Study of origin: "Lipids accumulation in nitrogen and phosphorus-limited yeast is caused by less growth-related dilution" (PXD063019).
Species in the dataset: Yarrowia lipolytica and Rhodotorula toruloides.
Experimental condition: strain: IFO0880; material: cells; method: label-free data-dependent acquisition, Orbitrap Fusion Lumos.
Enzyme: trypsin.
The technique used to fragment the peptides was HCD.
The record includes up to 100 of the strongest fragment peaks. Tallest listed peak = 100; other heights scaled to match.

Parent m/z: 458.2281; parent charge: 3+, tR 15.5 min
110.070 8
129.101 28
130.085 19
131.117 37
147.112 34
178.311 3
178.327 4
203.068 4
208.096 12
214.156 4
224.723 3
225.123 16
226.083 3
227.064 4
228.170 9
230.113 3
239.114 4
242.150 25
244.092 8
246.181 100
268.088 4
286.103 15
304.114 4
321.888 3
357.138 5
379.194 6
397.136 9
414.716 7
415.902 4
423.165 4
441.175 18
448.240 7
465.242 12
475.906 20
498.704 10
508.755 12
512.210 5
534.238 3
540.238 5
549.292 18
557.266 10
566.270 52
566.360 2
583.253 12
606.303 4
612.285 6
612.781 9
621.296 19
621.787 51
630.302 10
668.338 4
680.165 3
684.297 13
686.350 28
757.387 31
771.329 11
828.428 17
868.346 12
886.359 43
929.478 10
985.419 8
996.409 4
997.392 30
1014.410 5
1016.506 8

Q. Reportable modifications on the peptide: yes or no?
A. No, nothing to report.

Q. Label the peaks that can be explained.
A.
ion	m/z
immonium H	110.070
y1-H2O	129.101
y1-NH3	130.085
y1	147.112
int DS	203.068
a2	214.156
b2-NH3	225.123
y2-H2O	228.170
int HT	239.114
b2	242.150
int QD	244.092
y2	246.181
int DST-H2O	286.103
int DST	304.114
y7(2+)	379.194
y8(2+)	414.716
int HTSD	441.175
y4	448.240
y9(2+)	465.242
y10(2+)	508.755
y5	549.292
y11-H2O(2+)	557.266
y11(2+)	566.270
y12-H2O(2+)	621.296
y12-NH3(2+)	621.787
y12(2+)	630.302
y6-H2O	668.338
y6	686.350
y7	757.387
y8	828.428
y9	929.478
y10	1016.506

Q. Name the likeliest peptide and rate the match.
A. LQDSTAAHTSDVK
Chance of being right: 99%
Not ruled out: nothing close

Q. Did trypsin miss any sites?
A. No missed sites.

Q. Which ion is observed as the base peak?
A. At m/z 246.181: y2, corresponding to the last 2 residues (VK), charge 1+.

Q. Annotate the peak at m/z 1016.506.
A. The peak at m/z 1016.506 is assigned to y10, which represents the last 10 residues (STAAHTSDVK), charge 1+.